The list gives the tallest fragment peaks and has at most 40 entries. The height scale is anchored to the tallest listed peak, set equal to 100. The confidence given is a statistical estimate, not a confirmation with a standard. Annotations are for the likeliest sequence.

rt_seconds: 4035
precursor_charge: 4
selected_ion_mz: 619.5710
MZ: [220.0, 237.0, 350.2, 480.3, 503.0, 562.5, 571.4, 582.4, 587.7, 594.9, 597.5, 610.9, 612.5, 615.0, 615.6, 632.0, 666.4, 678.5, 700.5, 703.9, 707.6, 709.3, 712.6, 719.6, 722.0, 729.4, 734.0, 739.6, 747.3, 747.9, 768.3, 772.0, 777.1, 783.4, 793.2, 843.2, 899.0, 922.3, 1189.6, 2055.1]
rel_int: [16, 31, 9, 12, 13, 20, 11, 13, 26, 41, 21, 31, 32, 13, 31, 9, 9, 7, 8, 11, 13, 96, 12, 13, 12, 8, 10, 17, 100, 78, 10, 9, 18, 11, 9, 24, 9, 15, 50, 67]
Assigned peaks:
503.0	y8^2
571.4	y9^2
719.6	y11^2
480.3	y11^3
843.2	y13^2
562.5	y13^3
2055.1	y16
709.3	y17^3
747.3	y18^3
237.0	b2
350.2	b3
678.5	b6
922.3	b8
587.7	b10^2
768.3	y12-H2O^2
220.0	b2-NH3
777.1	b19^3 or y12^2
615.0	p-H2O^4
Leading candidate: VHIAPC[Carbamidomethyl]IMDHC[Carbamidomethyl]HYKEPIINK
Chance of being right: 99%
Modifications: carbamidomethylation on C6 and carbamidomethylation on C11; Formula: C109H171N31O29S3; Calculated monoisotopic mass: 2474.2021 Da; Mass error: +21.3 ppm; Cleavages seen: 10 of 19; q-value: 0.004; From protein: CGGC domain-containing protein (dnm_011430, A0A975GLT2); Position in protein: 79-98; Protein's organism: Desulfonema magnum; Neutral mass: 2474.255 Da; Residues the ladder does not order: V1-H2, P5-C6, Y13-K20

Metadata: The sample was sourced from Desulfonema magnum str. Montpellier. Conditions of this sample: material: cells; medium: succinate; extract: whole-cell lysate, in-solution tryptic digest (shotgun). Enzymatic digestion was performed using trypsin. Measured on Bruker Daltonics amaZon series. Fragment m/z values are accurate only to about 0.5.